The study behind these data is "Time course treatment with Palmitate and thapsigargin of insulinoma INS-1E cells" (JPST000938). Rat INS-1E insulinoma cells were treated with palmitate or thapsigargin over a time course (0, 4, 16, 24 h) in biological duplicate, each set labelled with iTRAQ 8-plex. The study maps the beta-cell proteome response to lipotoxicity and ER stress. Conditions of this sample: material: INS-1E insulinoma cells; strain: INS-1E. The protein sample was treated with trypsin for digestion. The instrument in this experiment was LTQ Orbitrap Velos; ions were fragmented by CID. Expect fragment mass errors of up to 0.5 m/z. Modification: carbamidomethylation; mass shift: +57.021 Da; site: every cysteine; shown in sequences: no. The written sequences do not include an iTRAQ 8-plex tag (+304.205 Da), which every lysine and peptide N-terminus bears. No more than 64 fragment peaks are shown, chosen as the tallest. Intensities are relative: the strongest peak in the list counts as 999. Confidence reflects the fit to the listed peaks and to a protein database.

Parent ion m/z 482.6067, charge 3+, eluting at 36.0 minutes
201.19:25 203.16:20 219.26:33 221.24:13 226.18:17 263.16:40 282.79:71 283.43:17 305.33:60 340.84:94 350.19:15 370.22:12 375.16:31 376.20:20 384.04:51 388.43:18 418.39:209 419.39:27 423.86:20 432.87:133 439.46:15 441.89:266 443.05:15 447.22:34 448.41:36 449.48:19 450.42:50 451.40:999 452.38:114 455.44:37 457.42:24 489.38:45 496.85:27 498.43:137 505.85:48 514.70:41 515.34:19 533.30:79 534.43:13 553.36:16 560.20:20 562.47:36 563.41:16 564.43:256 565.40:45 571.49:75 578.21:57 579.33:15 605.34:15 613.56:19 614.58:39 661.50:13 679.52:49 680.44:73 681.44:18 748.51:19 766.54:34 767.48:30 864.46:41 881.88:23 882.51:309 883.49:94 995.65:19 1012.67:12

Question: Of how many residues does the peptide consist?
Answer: 7 amino acid residues.

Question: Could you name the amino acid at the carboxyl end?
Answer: K, lysine.

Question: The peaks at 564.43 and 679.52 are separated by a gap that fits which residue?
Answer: With a residue mass of 115.03, aspartate (D) matches the gap of 115.09.

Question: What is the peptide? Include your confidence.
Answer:
  LDM[Oxidation]SDLK | near certain

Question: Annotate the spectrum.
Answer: 451.40 [y1], 564.43 [y2], 282.79 [y2 2+], 679.52 [y3], 766.54 [y4], 457.42 [y5 2+], 418.39 [b1], 533.30 [b2], 680.44 [b3], 882.51 [b5], 441.89 [b5 2+], 498.43 [b6 2+], 505.85 [y6-H2O 2+], 864.46 [b5-H2O], 432.87 [b5-H2O 2+], 489.38 [b6-H2O 2+], 419.39 [b1 isotope], 452.38 [y1 isotope], 534.43 [b2 isotope], 565.40 [y2 isotope], 681.44 [b3 isotope], 883.49 [b5 isotope]

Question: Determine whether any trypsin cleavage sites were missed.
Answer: No missed sites.

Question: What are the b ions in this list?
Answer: b1, b2, b3, b5 and b6.